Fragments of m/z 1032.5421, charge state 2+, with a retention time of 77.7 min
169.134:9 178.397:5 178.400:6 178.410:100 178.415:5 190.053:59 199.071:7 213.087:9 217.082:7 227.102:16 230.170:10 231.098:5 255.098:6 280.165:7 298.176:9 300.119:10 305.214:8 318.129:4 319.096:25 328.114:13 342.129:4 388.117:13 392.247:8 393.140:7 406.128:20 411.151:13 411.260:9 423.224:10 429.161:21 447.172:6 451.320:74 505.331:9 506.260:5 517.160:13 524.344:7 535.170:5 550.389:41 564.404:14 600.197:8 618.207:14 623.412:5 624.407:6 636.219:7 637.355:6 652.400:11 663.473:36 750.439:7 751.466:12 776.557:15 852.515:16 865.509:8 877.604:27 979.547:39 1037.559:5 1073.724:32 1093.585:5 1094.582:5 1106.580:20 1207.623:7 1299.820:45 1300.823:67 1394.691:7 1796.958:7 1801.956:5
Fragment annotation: b(1) = 190.053 | internal ES-H2O = 199.071 | internal ET-H2O = 213.087 | internal ES = 217.082 | internal EP = 227.102 | internal ET = 231.098 | b(2)-CH4SO = 255.098 | internal PVT-H2O = 280.165 | internal PVT = 298.176 | internal SET-H2O = 300.119 | whole tag = 305.214 | internal SET = 318.129 | b(2) = 319.096 | b(3)-CH4SO = 342.129 | b(3)-H2O = 388.117 | b(3) = 406.128 | internal PVTL = 411.260 | internal PEPV = 423.224 | internal ESET = 447.172 | y(1) = 451.320 | b(4)-H2O = 517.160 | internal PVTLL = 524.344 | b(4) = 535.170 | y(2) = 550.389 | b(5)-H2O = 618.207 | internal PVTLLV = 623.412 | b(5) = 636.219 | internal PEPVTL = 637.355 | y(3) = 663.473 | y(4) = 776.557 | y(5) = 877.604 | y(7) = 1073.724 | y(9) = 1299.820 | y(9) isotope = 1300.823
Candidate sequences:
1. (+42.01)-M(+15.99)ESETEPEPVTLLVK(+304.21) - 0.99
PTMs: acetylation on the N-terminus, oxidation on M1 and a TMTpro tag on K15
Elemental formula: C84[13C]7H151N17[15N]2O32S
Monoisotopic mass: 2063.0669 Da
Matched intensity: 62%
Bonds covered: 12 of 14
Protein's organism: Homo sapiens
Precursor neutral mass: 2063.070 Da

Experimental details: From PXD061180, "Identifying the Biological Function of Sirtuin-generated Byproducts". Sampled organism(s): Homo sapiens. Recorded for this sample: strain: HCT116; material: cell lysate; extract: soluble fraction after 48-58 °C heat gradient; multiplexed treatments: water control, O-acetyl-ADP-ribose, ADP-ribose, nicotinamide, NAD, AMP (1 mM each). The peptides result from digestion with trypsin. MS instrument: Orbitrap Fusion Lumos | fragmentation: HCD.